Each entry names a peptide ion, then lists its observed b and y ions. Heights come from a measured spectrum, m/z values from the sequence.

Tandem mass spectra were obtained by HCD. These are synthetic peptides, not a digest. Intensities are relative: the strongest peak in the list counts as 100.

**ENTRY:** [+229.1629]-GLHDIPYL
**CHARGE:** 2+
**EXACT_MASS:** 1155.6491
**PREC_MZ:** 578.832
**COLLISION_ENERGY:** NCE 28
295.17|18 (y2);
326.68|48 (b4²⁺);
383.23|45 (b5²⁺);
392.22|78 (y3);
400.28|4 (b2);
431.75|25 (b6²⁺);
505.30|2 (y4);
513.28|8 (b7²⁺);
537.33|5 (b3);
652.36|97 (b4);
765.45|100 (b5)

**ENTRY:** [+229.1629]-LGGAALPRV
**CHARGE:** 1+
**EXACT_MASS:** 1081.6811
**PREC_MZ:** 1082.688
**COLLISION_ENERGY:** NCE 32
343.25|8 (b1);
371.24|18 (y3);
400.28|3 (b2);
457.30|5 (b3);
484.32|4 (y4);
528.33|18 (b4);
555.36|5 (y5);
599.37|67 (b5);
683.42|2 (y7);
712.46|100 (b6);
740.44|4 (y8);
965.61|12 (b8)

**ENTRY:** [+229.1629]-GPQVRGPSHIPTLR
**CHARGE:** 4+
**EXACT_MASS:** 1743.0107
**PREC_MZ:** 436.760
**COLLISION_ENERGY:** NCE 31
175.12|7 (y1);
243.66|18 (y4²⁺);
287.19|1 (b1);
288.20|3 (y2);
382.55|10 (b9³⁺);
384.24|2 (b2);
389.25|8 (y3);
412.75|3 (b6²⁺);
420.25|1 (b10³⁺);
461.28|2 (b7²⁺);
486.30|96 (y4);
504.79|57 (b8²⁺);
573.32|100 (b9²⁺);
599.39|4 (y5);
616.86|1 (y11²⁺);
629.86|5 (b10²⁺);
1008.58|2 (b8)

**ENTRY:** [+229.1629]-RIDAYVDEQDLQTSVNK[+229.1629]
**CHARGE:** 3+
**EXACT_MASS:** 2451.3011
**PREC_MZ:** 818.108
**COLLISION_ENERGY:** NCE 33
307.69|39 (b3²⁺);
343.21|12 (b4²⁺);
376.28|100 (y1);
386.27|12 (b1);
424.75|17 (b5²⁺);
474.28|9 (b6²⁺);
490.32|65 (y2);
531.79|86 (b7²⁺);
589.39|29 (y3);
596.31|23 (b8²⁺);
614.38|33 (b3);
631.35|5 (y9²⁺);
660.34|17 (b9²⁺);
676.42|44 (y4);
685.42|12 (b4);
695.87|5 (y10²⁺);
717.86|95 (b10²⁺);
774.40|9 (b11²⁺);
777.47|53 (y5);
838.43|5 (b12²⁺);
848.48|20 (b5);
905.53|18 (y6);
947.55|15 (b6);
1018.61|5 (y7);
1062.58|44 (b7);
1133.64|8 (y8);
1191.62|12 (b8);
1319.68|5 (b9);
1434.71|27 (b10)

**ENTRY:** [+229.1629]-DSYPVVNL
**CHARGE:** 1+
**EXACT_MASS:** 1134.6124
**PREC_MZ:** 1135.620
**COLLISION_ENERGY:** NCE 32
345.20|24 (b1);
432.23|46 (b2);
541.33|12 (y5);
595.29|100 (b3);
692.35|27 (b4);
704.40|3 (y6);
791.41|65 (b5);
890.48|36 (b6);
1004.53|16 (b7)

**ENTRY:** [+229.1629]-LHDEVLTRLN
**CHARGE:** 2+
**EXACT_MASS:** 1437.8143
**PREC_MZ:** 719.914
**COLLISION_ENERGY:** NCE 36
133.06|25 (y1);
246.14|10 (y2);
343.25|81 (b1);
402.25|6 (y3);
412.23|52 (b5²⁺);
468.77|12 (b6²⁺);
480.31|24 (b2);
503.29|7 (y4);
519.30|8 (b7²⁺);
548.79|17 (y9²⁺);
595.34|86 (b3);
597.35|100 (b8²⁺);
616.38|11 (y5);
653.89|26 (b9²⁺);
715.45|24 (y6);
724.38|47 (b4);
823.45|35 (b5);
844.49|64 (y7);
936.54|27 (b6);
959.52|24 (y8);
1037.58|9 (b7);
1096.57|38 (y9)

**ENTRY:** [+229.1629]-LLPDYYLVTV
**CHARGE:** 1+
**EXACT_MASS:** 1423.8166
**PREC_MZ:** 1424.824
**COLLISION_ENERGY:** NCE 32
343.25|69 (b1);
456.34|100 (b2);
553.39|1 (b3);
668.42|74 (b4);
831.48|33 (b5);
969.49|2 (y8);
994.54|50 (b6);
1082.58|1 (y9);
1107.63|49 (b7);
1206.70|29 (b8);
1307.74|4 (b9)

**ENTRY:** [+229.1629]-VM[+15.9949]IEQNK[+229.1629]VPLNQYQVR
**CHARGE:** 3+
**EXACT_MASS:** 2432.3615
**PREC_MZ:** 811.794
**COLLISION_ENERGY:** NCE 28
175.12|19 (y1);
274.19|3 (y2);
329.24|17 (b1);
402.25|3 (y3);
476.27|3 (b2);
509.28|5 (y8²⁺);
565.31|3 (y4);
659.38|34 (b7²⁺);
693.37|3 (y5);
708.92|100 (b8²⁺);
718.40|8 (b4);
737.44|8 (y10²⁺);
794.46|7 (y11²⁺);
813.99|7 (b10²⁺);
858.49|12 (y12²⁺);
871.01|8 (b11²⁺);
923.01|7 (y13²⁺);
935.04|5 (b12²⁺);
979.55|5 (y14²⁺);
1016.57|5 (b13²⁺);
1017.55|61 (y8);
1053.07|8 (y15²⁺);
1080.60|7 (b14²⁺);
1116.62|5 (y9);
1130.13|7 (b15²⁺)

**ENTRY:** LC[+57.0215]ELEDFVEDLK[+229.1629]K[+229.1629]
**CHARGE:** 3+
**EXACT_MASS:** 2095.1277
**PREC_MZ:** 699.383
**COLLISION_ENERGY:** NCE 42
274.12|62 (b2);
367.27|10 (y2²⁺);
376.28|75 (y1);
403.16|54 (b3);
423.81|100 (y3²⁺);
481.33|33 (y4²⁺);
545.85|50 (y5²⁺);
595.38|33 (y6²⁺);
668.92|72 (y7²⁺);
726.43|50 (y8²⁺);
733.53|11 (y2);
790.95|44 (y9²⁺);
846.62|15 (y3);
847.49|22 (y10²⁺);
912.01|9 (y11²⁺);
961.64|12 (y4);
1090.69|20 (y5);
1189.76|9 (y6)

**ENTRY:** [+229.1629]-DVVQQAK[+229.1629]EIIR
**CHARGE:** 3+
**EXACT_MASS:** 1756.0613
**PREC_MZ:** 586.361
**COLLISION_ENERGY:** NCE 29
175.12|100 (y1);
288.20|6 (y2);
345.20|41 (b1);
401.29|28 (y3);
444.27|31 (b2);
479.82|3 (y6²⁺);
530.33|9 (y4);
543.33|38 (b3);
607.87|6 (y8²⁺);
614.38|12 (b7²⁺);
657.41|6 (y9²⁺);
671.39|16 (b4);
678.90|28 (b8²⁺);
706.94|6 (y10²⁺);
735.44|12 (b9²⁺);
791.98|12 (b10²⁺);
799.45|3 (b5)

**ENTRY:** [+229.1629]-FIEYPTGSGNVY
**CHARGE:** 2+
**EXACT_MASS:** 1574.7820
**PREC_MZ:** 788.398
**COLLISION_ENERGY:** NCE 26
182.08|3 (y1);
281.15|8 (y2);
377.24|2 (b1);
490.32|5 (b2);
596.27|4 (y6);
619.37|28 (b3);
782.43|100 (b4);
794.37|10 (y8);
879.48|3 (b5);
957.43|2 (y9);
980.53|41 (b6);
1037.55|17 (b7);
1124.58|14 (b8);
1181.60|13 (b9);
1295.65|33 (b10);
1394.72|1 (b11)

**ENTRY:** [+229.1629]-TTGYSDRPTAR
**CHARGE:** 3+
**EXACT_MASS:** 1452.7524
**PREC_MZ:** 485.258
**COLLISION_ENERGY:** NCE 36
175.12|69 (y1);
222.63|12 (y4²⁺);
246.16|5 (y2);
300.68|88 (y5²⁺);
331.22|12 (b1);
347.20|12 (y3);
432.27|11 (b2);
444.26|100 (y4);
489.29|78 (b3);
505.76|29 (b7²⁺);
511.75|9 (y9²⁺);
562.28|19 (y10²⁺);
600.36|4 (y5);
604.81|17 (b9²⁺);
640.33|26 (b10²⁺);
652.35|38 (b4);
739.38|8 (b5);
854.41|33 (b6)

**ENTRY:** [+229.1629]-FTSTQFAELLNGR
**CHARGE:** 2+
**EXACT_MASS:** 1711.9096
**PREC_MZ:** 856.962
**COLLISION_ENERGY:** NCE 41
175.12|94 (y1);
232.14|35 (y2);
346.18|23 (y3);
377.24|89 (b1);
459.27|27 (y4);
478.29|46 (b2);
565.32|40 (b3);
572.35|69 (y5);
666.37|33 (b4);
701.39|11 (y6);
772.43|21 (y7);
794.42|100 (b5);
919.50|16 (y8);
941.49|29 (b6);
1012.53|18 (b7);
1047.56|9 (y9);
1141.57|22 (b8);
1148.61|7 (y10);
1235.64|7 (y11);
1336.69|16 (y12)

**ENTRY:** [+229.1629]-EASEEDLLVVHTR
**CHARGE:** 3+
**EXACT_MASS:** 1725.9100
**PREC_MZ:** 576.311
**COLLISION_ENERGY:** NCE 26
175.12|5 (y1);
207.12|8 (y3²⁺);
256.65|11 (y4²⁺);
276.17|12 (y2);
306.18|18 (y5²⁺);
359.21|2 (b1);
362.73|19 (y6²⁺);
413.23|37 (y3);
419.27|11 (y7²⁺);
430.25|6 (b2);
476.78|4 (y8²⁺);
512.29|79 (y4);
517.28|10 (b3);
541.30|2 (y9²⁺);
611.36|100 (y5);
646.32|25 (b4);
724.45|45 (y6);
775.37|10 (b5);
776.91|2 (b12²⁺);
837.53|5 (y7);
890.39|88 (b6);
952.56|4 (y8);
1003.48|49 (b7);
1116.56|14 (b8);
1215.63|3 (b9);
1314.70|2 (b10)